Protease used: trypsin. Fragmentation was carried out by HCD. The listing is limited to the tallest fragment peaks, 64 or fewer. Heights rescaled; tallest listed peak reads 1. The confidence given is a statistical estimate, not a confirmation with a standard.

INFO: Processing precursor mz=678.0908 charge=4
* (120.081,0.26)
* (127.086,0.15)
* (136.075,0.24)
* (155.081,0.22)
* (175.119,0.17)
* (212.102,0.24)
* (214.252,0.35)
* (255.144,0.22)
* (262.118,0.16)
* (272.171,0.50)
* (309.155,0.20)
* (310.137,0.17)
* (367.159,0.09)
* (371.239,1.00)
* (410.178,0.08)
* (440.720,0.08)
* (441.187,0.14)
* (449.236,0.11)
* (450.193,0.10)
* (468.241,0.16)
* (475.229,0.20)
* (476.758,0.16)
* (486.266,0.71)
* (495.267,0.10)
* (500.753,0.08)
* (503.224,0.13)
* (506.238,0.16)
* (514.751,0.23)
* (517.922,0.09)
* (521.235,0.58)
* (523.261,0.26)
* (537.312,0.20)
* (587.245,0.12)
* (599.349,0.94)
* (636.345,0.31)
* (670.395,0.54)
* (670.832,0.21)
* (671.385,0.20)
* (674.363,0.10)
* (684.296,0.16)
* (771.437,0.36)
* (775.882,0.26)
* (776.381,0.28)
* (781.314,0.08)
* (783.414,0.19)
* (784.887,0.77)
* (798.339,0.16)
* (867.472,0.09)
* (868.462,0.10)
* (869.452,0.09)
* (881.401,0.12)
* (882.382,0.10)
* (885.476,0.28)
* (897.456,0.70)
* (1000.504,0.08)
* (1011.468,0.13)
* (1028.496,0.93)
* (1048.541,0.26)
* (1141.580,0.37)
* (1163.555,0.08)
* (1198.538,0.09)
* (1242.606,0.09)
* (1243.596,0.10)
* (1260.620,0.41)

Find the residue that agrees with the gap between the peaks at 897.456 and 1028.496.
Peak-to-peak difference 131.040; matches methionine (M), residue mass 131.040.

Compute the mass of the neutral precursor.
The expression (m/z − 1.00728) × 4 evaluates to 2708.334 Da.

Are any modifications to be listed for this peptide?
Negative.

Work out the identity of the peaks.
{"175.12": "y1", "272.17": "y2", "371.24": "y3", "486.27": "y4", "599.35": "y5", "771.44": "y7", "885.48": "y8", "1048.54": "y9", "1260.62": "y11", "784.89": "y15^2+", "410.18": "b4", "523.26": "b5", "636.35": "b6", "783.41": "b7", "897.46": "b8", "449.24": "b8^2+", "1028.50": "b9", "514.75": "b9^2+", "1141.58": "b10", "255.14": "y2-NH3", "867.47": "y8-H2O", "1242.61": "y11-H2O", "1243.60": "y11-NH3", "670.83": "y12-NH3^2+", "775.88": "y15-H2O^2+", "776.38": "y15-NH3^2+", "506.24": "b5-NH3", "440.72": "b8-NH3^2+", "1011.47": "b9-NH3", "495.27": "a5", "1000.50": "a9", "127.09": "int. PG-CO", "155.08": "int. PG", "212.10": "int. PGG", "262.12": "int. FN", "309.16": "int. PGGP", "310.14": "int. PPD", "367.16": "int. GPPD", "521.24": "int. PGGPPD", "587.25": "int. PPDYN", "120.08": "F immonium", "136.08": "Y immonium"}

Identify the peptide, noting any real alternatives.
GTNHLLFNMLPGGPPDYNTALDVPR
Certainty: 99%